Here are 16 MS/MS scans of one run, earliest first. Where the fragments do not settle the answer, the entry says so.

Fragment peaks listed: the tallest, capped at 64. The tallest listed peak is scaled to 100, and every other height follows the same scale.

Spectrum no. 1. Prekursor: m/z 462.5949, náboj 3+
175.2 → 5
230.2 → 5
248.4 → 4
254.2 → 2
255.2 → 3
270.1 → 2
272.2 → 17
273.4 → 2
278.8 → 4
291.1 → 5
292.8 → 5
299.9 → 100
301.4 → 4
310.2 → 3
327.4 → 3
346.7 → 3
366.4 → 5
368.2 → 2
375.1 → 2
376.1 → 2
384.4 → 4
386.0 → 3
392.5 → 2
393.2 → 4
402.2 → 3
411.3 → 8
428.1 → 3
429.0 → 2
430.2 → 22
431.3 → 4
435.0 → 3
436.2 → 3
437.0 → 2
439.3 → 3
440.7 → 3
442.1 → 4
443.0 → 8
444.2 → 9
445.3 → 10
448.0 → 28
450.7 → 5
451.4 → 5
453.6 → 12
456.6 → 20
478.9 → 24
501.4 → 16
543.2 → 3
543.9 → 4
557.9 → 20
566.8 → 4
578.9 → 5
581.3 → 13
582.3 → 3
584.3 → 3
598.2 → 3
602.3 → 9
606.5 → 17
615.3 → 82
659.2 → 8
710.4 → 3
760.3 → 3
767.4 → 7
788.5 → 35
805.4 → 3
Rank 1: (tmt)-AEATGEK(ac)RPR
Estimated probability: 0.99
Mods: a TMT 6/10/11-plex tag on the N-terminus and acetylation on K7 | Molecular formula: C55[13C]4H101N18[15N]O19
Ion assignments: 175.2 y1 | 272.2 y2 | 299.9 y4++ | 402.2 a2 | 411.3 y3-NH3 | 430.2 b2 | 431.3 b2 13C | 456.6 parent-H2O+++ | 478.9 y8++ | 501.4 b3 | 557.9 b8++ | 581.3 y4-NH3 | 582.3 y4-NH3 13C | 602.3 b4 | 606.5 b9++ | 659.2 b5 | 788.5 b6

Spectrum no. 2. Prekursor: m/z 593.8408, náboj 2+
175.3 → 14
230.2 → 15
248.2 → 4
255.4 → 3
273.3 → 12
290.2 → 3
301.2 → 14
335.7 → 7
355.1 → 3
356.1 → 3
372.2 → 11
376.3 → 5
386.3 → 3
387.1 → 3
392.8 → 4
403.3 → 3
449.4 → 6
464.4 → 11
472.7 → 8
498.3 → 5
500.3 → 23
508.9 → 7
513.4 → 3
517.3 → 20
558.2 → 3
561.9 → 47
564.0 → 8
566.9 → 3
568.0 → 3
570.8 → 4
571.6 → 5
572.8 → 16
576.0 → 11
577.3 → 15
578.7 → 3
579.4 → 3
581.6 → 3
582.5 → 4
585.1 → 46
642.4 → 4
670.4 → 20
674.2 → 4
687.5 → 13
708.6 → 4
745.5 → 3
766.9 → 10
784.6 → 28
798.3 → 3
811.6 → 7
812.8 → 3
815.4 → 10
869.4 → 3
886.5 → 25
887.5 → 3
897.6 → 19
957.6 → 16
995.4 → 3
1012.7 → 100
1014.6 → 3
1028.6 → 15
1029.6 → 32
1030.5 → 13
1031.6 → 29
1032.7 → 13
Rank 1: (tmt)-AAQK(ac)NIDR
Estimated probability: 0.99
Mods: a TMT 6/10/11-plex tag on the N-terminus and acetylation on K4 | Molecular formula: C47[13C]4H88N15[15N]O16
Ion assignments: 175.3 y1 | 273.3 a1 | 290.2 y2 | 301.2 b1 | 372.2 b2 | 386.3 y3-NH3 | 403.3 y3 | 500.3 b3 | 517.3 y4 | 585.1 parent-H2O++ | 670.4 b4 | 687.5 y5 | 784.6 b5 | 815.4 y6 | 886.5 y7 | 887.5 y7 13C | 897.6 b6 | 1012.7 b7

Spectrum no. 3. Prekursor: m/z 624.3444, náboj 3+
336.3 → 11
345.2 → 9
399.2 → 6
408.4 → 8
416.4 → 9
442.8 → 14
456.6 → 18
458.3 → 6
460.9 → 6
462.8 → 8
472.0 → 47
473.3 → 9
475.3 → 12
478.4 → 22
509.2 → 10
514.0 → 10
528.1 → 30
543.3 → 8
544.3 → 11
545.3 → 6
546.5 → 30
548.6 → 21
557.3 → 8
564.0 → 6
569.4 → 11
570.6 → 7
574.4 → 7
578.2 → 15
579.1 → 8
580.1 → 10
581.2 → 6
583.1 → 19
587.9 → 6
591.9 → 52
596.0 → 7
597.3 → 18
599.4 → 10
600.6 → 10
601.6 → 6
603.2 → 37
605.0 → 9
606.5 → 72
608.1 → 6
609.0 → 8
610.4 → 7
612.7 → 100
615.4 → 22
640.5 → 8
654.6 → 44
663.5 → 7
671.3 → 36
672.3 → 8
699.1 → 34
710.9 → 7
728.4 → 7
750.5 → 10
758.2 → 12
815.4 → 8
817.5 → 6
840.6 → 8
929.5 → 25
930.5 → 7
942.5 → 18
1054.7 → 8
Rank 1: (tmt)-VLTANSNPSSPSAAK(ac)R
Estimated probability: 0.99
Mods: a TMT 6/10/11-plex tag on the N-terminus and acetylation on K15 | Molecular formula: C76[13C]4H136N23[15N]O27
Ion assignments: 336.3 y6++ | 345.2 y2 | 399.2 y3-NH3 | 416.4 y3 | 472.0 y9++ | 514.0 b8++ | 543.3 b3 | 557.3 b9++ or y5-NH3 | 574.4 y5 | 591.9 b10-H2O++ | 640.5 b11-H2O++ | 671.3 y6 | 672.3 y6 13C | 758.2 y7 | 815.4 b6 | 929.5 b7 | 930.5 b7 13C | 942.5 y9

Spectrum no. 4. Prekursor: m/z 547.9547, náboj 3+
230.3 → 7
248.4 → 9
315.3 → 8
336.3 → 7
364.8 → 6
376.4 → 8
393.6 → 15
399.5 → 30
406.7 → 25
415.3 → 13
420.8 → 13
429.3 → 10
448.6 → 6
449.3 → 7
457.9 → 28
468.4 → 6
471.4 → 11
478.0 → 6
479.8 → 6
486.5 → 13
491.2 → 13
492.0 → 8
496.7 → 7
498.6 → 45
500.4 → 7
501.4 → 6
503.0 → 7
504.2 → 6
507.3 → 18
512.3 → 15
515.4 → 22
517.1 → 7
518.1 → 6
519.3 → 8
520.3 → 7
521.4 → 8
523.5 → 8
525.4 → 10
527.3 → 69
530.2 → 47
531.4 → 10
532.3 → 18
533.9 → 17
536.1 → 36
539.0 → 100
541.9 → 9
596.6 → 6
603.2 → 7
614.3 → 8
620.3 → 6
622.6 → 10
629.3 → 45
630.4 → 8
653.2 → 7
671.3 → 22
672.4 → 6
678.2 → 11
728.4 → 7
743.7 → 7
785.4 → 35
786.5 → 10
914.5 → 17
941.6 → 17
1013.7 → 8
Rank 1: (tmt)-APAC(cam)SPEAAAAQLR
Estimated probability: 0.30
Other candidates: anything else 0.70
Ion assignments: 415.3 y8++ | 498.6 b8-H2O++ or y10-H2O++ | 507.3 y10++ or b8++ | 533.9 b9-H2O++ | 541.9 parent-H2O+++ | 622.6 y12++ | 629.3 y6 or b4 | 671.3 y13++ | 678.2 b12++ | 785.4 a6

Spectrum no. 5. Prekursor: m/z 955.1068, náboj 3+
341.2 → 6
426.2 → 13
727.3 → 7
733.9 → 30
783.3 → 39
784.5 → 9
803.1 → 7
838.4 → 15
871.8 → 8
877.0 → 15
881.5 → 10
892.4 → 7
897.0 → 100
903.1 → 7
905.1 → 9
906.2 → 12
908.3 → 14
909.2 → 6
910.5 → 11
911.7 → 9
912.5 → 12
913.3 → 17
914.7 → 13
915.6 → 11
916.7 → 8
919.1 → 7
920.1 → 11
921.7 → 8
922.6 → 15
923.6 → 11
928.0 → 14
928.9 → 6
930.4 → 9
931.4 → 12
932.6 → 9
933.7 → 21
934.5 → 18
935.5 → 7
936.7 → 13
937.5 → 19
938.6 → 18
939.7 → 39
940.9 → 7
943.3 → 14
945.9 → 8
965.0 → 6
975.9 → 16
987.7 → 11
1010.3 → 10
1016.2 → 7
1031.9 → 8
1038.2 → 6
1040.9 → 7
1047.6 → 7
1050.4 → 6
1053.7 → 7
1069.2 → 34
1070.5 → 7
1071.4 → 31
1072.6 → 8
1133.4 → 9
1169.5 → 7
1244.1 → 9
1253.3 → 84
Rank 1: (ac)-SASAPAAEGEGTPTQPASEK(ac)EPEMPGPR
Estimated probability: 0.90
Mods: acetylation on the N-terminus and acetylation on K20 | Molecular formula: C119H187N33O47S
Ion assignments: 426.2 y4 | 727.3 b8 | 733.9 y13++ | 783.3 y7 | 784.5 y7 13C | 897.0 y16++ | 912.5 y8 or y27+++ | 913.3 b10 | 975.9 y18++ | 1069.2 y20++ | 1071.4 b12 | 1072.6 b12 13C | 1133.4 y21++ | 1169.5 y22++ | 1244.1 y24-H2O++ | 1253.3 y24++

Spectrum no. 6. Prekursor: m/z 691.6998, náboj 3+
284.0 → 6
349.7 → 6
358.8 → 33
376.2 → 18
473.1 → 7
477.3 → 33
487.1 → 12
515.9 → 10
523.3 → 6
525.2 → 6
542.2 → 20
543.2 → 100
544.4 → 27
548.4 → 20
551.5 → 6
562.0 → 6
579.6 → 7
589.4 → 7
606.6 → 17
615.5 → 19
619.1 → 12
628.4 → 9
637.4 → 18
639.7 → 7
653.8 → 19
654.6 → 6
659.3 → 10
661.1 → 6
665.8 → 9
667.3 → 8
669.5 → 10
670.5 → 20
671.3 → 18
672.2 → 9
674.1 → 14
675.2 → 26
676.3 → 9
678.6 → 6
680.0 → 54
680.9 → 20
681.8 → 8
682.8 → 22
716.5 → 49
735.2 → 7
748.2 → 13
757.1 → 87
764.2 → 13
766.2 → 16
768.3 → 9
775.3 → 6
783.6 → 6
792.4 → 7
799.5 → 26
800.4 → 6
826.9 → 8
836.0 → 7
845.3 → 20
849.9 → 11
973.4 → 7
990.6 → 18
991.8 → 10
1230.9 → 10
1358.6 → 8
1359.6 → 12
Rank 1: (tmt)-VM(ox)LGETNPADSK(ac)PGTIR
Estimated probability: 0.90
Mods: a TMT 6/10/11-plex tag on the N-terminus, oxidation on M2 and acetylation on K12 | Molecular formula: C85[13C]4H150N23[15N]O30S
Ion assignments: 525.2 y5-H2O | 542.2 y10++ | 543.2 y5 | 589.4 b3 | 628.4 b4-H2O or b10-H2O++ | 637.4 b10++ | 757.1 b12-H2O++ | 766.2 b12++ | 775.3 b5 | 799.5 y15++ | 973.4 b7-NH3 | 990.6 b7

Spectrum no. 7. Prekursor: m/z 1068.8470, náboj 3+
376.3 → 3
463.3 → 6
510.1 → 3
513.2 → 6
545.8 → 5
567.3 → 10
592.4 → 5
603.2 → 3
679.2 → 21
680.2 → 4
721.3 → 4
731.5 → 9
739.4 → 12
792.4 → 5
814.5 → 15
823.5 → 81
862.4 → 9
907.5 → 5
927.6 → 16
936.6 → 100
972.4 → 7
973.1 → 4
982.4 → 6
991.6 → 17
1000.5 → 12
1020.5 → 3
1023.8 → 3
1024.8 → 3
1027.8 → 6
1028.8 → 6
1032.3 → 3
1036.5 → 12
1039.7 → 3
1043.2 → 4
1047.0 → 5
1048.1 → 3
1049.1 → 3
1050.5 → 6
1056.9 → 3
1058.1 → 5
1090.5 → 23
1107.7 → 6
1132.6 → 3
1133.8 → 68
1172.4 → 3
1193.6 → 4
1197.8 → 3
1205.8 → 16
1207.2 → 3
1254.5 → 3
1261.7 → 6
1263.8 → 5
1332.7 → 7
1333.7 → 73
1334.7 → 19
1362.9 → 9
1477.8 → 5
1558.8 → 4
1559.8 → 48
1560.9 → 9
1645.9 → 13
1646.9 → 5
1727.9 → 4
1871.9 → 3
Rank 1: (tmt)-MEAK(ac)MEVDQPEPADTQPEDISESK(tmt)
Estimated probability: 0.99
Mods: a TMT 6/10/11-plex tag on the N-terminus, acetylation on K4 and a TMT 6/10/11-plex tag on K24 | Molecular formula: C129[13C]8H220N30[15N]2O51S2
Ion assignments: 376.3 y1 | 463.3 y2 | 567.3 y8++ | 592.4 y3 | 679.2 y4 | 680.2 y4 13C | 731.5 b4 | 739.4 y11++ | 792.4 y5 | 814.5 y13-H2O++ | 823.5 y13++ | 862.4 b5 | 907.5 y6 | 927.6 y15-H2O++ | 936.6 y15++ | 991.6 b6 | 1000.5 y16++ | 1036.5 y7 or b16++ | 1058.1 y17++ | 1090.5 b7 | 1107.7 y18++ | 1133.8 y8 | 1172.4 y19++ | 1205.8 b8 | 1207.2 b19++ | 1261.7 y9 | 1263.8 b20++ | 1333.7 b9 | 1334.7 b9 13C | 1362.9 y10 | 1477.8 y11 | 1559.8 b11 | 1560.9 b11 13C | 1645.9 y13 | 1646.9 y13 13C | 1727.9 b13 | 1871.9 y15

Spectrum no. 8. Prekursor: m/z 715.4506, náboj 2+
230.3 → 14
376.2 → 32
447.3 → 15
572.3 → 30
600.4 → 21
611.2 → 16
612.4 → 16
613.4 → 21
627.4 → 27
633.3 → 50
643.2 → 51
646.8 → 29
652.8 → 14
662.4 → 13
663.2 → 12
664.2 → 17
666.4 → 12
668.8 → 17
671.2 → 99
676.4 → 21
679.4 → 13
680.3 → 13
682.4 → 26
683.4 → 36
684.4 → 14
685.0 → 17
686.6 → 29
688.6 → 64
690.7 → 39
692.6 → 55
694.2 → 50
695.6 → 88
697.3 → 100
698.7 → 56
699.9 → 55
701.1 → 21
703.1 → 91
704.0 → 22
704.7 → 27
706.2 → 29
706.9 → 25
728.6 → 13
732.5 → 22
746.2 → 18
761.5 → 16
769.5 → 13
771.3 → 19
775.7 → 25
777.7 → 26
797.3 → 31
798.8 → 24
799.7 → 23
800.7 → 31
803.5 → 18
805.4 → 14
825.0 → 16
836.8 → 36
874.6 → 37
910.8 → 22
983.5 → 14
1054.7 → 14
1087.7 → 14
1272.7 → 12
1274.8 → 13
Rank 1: (tmt)-LNK(ac)AVWAK(tmt)
Estimated probability: 0.90
Mods: a TMT 6/10/11-plex tag on the N-terminus, acetylation on K3 and a TMT 6/10/11-plex tag on K8 | Molecular formula: C62[13C]8H114N14[15N]2O15
Ion assignments: 376.2 y1 | 447.3 y2 | 627.4 b3 | 633.3 y3 | 680.3 b4-H2O | 732.5 y4 | 797.3 b5 | 803.5 y5 | 983.5 b6 | 1054.7 b7 | 1087.7 y7

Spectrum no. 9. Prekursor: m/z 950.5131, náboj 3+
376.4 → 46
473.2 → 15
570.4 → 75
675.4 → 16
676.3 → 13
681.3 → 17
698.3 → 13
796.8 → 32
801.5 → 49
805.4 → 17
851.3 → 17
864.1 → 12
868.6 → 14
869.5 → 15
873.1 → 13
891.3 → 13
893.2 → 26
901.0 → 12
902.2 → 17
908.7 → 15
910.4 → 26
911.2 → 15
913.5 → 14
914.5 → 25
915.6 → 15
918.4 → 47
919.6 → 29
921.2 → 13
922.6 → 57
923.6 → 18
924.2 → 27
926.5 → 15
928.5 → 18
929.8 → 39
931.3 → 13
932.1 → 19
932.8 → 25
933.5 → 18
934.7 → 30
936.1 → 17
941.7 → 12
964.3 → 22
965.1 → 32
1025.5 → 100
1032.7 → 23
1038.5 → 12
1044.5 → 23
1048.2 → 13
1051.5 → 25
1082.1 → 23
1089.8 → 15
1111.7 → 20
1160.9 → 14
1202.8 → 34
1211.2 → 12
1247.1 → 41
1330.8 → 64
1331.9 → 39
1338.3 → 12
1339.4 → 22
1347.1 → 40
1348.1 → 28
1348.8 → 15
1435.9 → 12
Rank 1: (tmt)-QATVGDINTERPGMLDFTGK(ac)AK(tmt)
Estimated probability: 0.99
Mods: a TMT 6/10/11-plex tag on the N-terminus, acetylation on K20 and a TMT 6/10/11-plex tag on K22 | Molecular formula: C118[13C]8H207N31[15N]2O39S
Ion assignments: 376.4 y1 | 796.8 y12++ | 801.5 b6 | 914.5 b7 | 915.6 b7 13C | 922.6 y6 | 923.6 y6 13C | 1025.5 y16++ | 1038.5 b17++ | 1160.9 y19++ | 1211.2 y20++ | 1247.1 y21++ | 1435.9 y11

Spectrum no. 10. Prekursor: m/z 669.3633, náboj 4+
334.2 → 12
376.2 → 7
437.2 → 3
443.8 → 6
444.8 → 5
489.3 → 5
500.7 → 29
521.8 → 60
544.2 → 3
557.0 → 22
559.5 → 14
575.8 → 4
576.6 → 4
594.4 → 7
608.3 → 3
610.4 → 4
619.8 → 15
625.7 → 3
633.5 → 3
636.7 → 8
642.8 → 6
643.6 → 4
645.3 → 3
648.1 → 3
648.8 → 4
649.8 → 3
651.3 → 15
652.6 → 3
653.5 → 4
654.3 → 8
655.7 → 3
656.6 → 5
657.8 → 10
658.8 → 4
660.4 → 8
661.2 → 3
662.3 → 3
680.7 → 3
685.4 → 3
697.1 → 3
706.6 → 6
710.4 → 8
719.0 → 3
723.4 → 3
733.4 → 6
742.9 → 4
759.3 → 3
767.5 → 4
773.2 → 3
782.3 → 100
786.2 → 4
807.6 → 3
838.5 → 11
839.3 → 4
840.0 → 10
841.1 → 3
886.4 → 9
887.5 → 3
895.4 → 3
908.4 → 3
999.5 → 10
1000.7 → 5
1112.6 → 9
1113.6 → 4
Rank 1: (tmt)-SQYDYILPQVSFTAVGYHK(tmt)
Estimated probability: 0.99
Mods: a TMT 6/10/11-plex tag on the N-terminus and a TMT 6/10/11-plex tag on K19 | Molecular formula: C120[13C]8H190N26[15N]2O34
Ion assignments: 376.2 y1 | 521.8 y12+++ | 557.0 b7++ | 559.5 y13+++ | 608.3 b3 | 619.8 y9++ | 651.3 y15+++ | 710.4 b10-H2O++ or b10-NH3++ | 723.4 b4 | 782.3 y12++ | 838.5 y13++ | 886.4 b5 | 887.5 b5 13C | 999.5 b6 | 1000.7 b6 13C | 1112.6 b7 | 1113.6 b7 13C

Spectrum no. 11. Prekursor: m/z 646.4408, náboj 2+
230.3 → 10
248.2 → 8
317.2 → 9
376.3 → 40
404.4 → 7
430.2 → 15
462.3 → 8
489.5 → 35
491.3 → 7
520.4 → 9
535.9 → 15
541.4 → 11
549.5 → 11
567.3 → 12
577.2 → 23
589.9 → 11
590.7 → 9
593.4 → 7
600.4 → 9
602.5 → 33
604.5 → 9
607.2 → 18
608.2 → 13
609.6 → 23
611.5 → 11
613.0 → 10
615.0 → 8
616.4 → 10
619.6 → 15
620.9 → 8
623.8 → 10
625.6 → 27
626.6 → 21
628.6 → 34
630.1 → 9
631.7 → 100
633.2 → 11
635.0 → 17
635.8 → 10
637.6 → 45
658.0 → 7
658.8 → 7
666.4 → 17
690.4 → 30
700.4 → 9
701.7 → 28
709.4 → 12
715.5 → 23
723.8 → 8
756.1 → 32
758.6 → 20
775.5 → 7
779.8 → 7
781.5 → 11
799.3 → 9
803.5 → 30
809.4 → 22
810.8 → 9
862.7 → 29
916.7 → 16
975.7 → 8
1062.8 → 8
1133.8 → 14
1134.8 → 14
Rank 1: (tmt)-SLFLIIK(tmt)
Estimated probability: 0.85
Other candidates: (tmt)-SLFILLK(tmt) 0.10
Mods: a TMT 6/10/11-plex tag on the N-terminus and a TMT 6/10/11-plex tag on K7 | Molecular formula: C58[13C]8H112N10[15N]2O13
Ion assignments (top candidate): 317.2 b1 | 376.3 y1 | 430.2 b2 | 489.5 y2 | 549.5 a3 | 577.2 b3 | 602.5 y3 | 637.6 parent-H2O++ | 690.4 b4 | 715.5 y4 | 775.5 a5 | 803.5 b5 | 862.7 y5 | 916.7 b6 | 975.7 y6

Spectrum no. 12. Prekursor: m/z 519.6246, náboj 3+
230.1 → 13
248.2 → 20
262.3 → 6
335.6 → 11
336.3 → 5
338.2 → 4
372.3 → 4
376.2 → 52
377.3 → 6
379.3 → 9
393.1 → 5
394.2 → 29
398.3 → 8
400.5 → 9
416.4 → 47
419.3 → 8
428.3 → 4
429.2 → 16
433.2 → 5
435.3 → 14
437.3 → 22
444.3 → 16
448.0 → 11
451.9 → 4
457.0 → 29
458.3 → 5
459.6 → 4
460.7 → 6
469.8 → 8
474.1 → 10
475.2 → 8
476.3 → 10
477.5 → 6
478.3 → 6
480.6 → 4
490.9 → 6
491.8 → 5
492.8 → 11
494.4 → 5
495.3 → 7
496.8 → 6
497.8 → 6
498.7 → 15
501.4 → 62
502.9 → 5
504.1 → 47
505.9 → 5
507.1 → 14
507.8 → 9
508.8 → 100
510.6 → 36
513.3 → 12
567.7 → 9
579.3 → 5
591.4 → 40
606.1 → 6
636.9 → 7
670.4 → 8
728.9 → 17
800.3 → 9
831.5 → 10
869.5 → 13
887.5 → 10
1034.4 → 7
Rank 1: (tmt)-M(ox)LFYSFFK(tmt)
Estimated probability: 0.90
Mods: a TMT 6/10/11-plex tag on the N-terminus, oxidation on M1 and a TMT 6/10/11-plex tag on K8 | Molecular formula: C72[13C]8H115N11[15N]2O16S
Ion assignments: 262.3 y2++ | 376.2 y1 | 379.3 y4++ | 435.3 b5-H2O++ | 444.3 b5++ | 508.8 b6-H2O++ | 670.4 y3 | 800.3 b4 | 869.5 b5-H2O | 887.5 b5 | 1034.4 b6

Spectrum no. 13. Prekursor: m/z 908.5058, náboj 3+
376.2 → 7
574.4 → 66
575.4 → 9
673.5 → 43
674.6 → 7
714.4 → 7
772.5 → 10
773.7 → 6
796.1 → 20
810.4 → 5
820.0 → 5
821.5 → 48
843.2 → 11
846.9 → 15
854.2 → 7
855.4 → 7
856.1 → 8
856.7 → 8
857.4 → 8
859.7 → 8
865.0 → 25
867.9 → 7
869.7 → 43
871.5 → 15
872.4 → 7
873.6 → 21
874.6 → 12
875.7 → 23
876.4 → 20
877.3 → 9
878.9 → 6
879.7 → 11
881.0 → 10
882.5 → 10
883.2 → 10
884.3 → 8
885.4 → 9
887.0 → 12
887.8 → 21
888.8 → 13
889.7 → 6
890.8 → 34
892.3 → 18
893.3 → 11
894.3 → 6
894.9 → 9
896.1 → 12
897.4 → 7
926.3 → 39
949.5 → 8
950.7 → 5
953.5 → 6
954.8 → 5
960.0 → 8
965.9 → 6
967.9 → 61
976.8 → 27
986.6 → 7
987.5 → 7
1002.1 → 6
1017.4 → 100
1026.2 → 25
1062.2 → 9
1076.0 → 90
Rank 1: (tmt)-IAIDHNQMFQYFITVVPTK(tmt)
Estimated probability: 0.99
Mods: a TMT 6/10/11-plex tag on the N-terminus and a TMT 6/10/11-plex tag on K19 | Molecular formula: C122[13C]8H201N27[15N]2O32S
Ion assignments: 376.2 y1 | 574.4 y3 | 575.4 y3 13C | 673.5 y4 | 674.6 y4 13C | 714.4 b10++ | 772.5 y5 | 773.7 y5 13C | 796.1 b11++ | 869.7 b12++ | 873.6 y6 | 874.6 y6 13C | 926.3 b13++ | 976.8 b14++ | 986.6 y7 | 1026.2 b15++ | 1076.0 b16++

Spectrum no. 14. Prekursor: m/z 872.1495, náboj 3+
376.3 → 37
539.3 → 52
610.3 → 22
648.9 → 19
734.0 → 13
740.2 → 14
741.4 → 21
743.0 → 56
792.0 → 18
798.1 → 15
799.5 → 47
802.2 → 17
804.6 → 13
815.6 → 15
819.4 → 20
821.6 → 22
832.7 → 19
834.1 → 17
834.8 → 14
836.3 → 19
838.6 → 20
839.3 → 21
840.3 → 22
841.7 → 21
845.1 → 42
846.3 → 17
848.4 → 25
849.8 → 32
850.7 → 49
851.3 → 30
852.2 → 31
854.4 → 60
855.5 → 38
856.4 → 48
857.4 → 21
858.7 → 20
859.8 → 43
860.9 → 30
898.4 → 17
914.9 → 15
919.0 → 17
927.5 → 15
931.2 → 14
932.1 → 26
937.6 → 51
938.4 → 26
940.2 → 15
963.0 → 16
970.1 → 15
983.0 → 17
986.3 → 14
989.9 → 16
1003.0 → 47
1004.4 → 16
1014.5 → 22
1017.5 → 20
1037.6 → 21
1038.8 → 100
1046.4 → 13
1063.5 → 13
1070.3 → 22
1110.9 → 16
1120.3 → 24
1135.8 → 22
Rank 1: (tmt)-QAASSLQQASLK(ac)LFEMAYK(tmt)
Estimated probability: 0.99
Mods: a TMT 6/10/11-plex tag on the N-terminus, acetylation on K12 and a TMT 6/10/11-plex tag on K19 | Molecular formula: C112[13C]8H194N26[15N]2O34S
Ion assignments: 376.3 y1 | 539.3 y2 | 610.3 y3 | 741.4 y4 | 743.0 b12++ | 799.5 b13++ | 850.7 y12++ | 898.4 b7-NH3 | 937.6 b15++ | 1003.0 b16++ | 1014.5 y15++ | 1017.5 y6 | 1038.8 b17++ | 1120.3 b18++ or y18-H2O++

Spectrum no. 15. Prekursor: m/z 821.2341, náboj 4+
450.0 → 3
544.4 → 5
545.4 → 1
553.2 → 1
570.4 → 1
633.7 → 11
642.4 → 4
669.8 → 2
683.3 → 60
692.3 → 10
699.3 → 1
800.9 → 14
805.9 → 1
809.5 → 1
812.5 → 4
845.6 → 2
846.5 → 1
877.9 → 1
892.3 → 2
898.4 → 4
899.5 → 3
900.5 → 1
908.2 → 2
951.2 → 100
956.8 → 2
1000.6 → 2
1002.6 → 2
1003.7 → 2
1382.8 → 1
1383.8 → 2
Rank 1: (tmt)-NLLEISGPETVPLPNVPSIALPSK(ac)PAK(tmt)
Estimated probability: 0.90
Mods: a TMT 6/10/11-plex tag on the N-terminus, acetylation on K24 and a TMT 6/10/11-plex tag on K27 | Molecular formula: C145[13C]8H255N33[15N]2O43
Ion assignments: 450.0 y6++ | 544.4 y3 | 545.4 y3 13C | 570.4 b3 | 692.3 b11++ | 812.5 b5 | 898.4 y6 | 1382.8 b11 | 1383.8 b11 13C

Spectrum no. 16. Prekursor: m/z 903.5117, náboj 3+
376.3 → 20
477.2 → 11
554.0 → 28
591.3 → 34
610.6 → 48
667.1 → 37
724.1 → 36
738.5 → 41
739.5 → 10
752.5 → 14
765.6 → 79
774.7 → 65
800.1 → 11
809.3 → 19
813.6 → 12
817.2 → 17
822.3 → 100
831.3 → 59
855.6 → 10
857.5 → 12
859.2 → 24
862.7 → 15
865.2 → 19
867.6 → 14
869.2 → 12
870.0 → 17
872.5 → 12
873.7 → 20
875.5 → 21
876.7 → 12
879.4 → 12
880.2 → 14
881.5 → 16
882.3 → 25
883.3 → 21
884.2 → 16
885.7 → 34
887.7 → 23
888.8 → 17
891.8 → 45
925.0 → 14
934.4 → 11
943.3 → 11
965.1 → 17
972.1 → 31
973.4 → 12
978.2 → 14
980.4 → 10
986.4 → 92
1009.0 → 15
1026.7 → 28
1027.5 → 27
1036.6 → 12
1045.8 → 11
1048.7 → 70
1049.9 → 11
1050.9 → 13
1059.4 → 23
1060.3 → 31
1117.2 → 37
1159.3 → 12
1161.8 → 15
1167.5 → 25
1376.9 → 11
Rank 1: (tmt)-QLGSHSPVALLNTLFYFNTK(tmt)
Estimated probability: 0.99
Mods: a TMT 6/10/11-plex tag on the N-terminus and a TMT 6/10/11-plex tag on K20 | Molecular formula: C121[13C]8H200N28[15N]2O33
Ion assignments: 376.3 y1 | 477.2 y2 | 554.0 b9++ | 591.3 y3 | 610.6 b10++ | 667.1 b11++ | 724.1 b12++ | 738.5 y4 | 739.5 y4 13C | 752.5 b5 | 765.6 b13-H2O++ | 774.7 b13++ | 831.3 b14++ | 986.4 b16++ | 1048.7 y6 | 1161.8 y7 | 1376.9 y9

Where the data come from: Biological source: Homo sapiens. Paired high grade serous ovarian cancer cell lines taken from three patients before and after acquiring platinum resistance were treated with carboplatin (8 and 24 hours) or vehicle, in biological triplicate, and profiled by multiomics to find pathways linked to resistance. These runs are the acetylome of the cell lines, multiplexed as six TMT-10plex groups, each with a pooled bridge channel. The proteins were cleaved with trypsin. Instrument used: Orbitrap Fusion. Fragmentation used: CID. Fragment m/z values are accurate only to about 0.5.